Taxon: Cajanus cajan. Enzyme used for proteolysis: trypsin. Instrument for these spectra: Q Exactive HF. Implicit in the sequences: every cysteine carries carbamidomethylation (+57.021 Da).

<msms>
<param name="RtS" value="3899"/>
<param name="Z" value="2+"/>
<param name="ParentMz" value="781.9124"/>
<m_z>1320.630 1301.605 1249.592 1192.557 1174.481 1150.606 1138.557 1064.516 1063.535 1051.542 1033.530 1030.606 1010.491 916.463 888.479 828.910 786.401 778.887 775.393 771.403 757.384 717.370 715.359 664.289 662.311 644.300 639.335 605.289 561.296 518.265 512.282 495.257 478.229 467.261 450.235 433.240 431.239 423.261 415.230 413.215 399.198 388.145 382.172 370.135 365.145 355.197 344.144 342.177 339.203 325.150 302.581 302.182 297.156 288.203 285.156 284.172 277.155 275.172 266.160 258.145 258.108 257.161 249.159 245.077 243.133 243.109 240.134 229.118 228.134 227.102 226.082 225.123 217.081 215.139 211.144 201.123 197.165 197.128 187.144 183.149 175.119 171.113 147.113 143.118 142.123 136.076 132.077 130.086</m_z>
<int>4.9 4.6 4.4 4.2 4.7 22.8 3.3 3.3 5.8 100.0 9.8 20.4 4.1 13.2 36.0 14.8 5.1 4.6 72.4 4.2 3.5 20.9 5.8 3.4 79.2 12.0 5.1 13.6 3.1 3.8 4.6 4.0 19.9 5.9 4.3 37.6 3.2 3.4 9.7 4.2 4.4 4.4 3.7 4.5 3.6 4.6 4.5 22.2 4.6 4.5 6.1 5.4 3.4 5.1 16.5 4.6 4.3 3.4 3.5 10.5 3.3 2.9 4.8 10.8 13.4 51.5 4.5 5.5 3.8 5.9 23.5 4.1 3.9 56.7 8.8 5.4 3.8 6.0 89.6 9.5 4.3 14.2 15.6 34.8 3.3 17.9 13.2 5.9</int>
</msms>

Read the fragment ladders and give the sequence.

Precursor at m/z 781.9124 and 2+, hence neutral mass 1561.810 Da.

y ions read from the C-terminal end; the starting point is water plus a proton (19.018):
y1 147.113: +128.095 = K
y2 275.172: +128.059 = Q
y4 433.240: +158.068 = possibly A + S, or G + T
y6 605.289: +172.049 = possibly D + G
y7 662.311: +57.022 = G
y8 775.393: +113.082 = L/I
y9 888.479: +113.086 = L/I
y10 1051.542: +163.063 = Y
y11 1150.606: +99.064 = V
Last y -> MH+ (whole peptide): 412.21 = an unassigned stretch

From the N-terminus, the b series, with one proton (1.007) as its origin:
b2 171.113: +170.106 = possibly A + V, or G + L/I
b3 285.156: +114.043 = N
b4 413.215: +128.059 = Q
b5 512.282: +99.067 = V

Partial sequence: <gap 170.106>NQVYLLG<gap 172.049><gap 158.068>QK. Any L could be I.

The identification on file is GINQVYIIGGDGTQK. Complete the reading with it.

GI weighs 170.106, for the gap of 170.106.
GD weighs 172.048, for the gap of 172.049.
GT weighs 158.069, for the gap of 158.068.
Its calculated mass is 1561.810 Da, and the precursor gives 1561.810.

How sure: 99%
Peak identities: 130.086: y1-NH3, 136.076: immonium Y, 143.118: a2, 147.113: y1, 171.113: b2, 228.134: internal-IN, 243.109: internal-NQ, 249.159: internal-YI-CO, 257.161: a3, 258.145: y2-NH3, 275.172: y2, 277.155: internal-YI, 285.156: b3, 342.177: internal-NQV, 413.215: b4, 415.230: y4-H2O, 433.240: y4, 495.257: b5-NH3, 512.282: b5, 605.289: y6, 644.300: y7-H2O, 662.311: y7, 757.384: y8-H2O, 771.403: b7-NH3, 775.393: y8, 888.479: y9, 1033.530: y10-H2O, 1051.542: y10, 1150.606: y11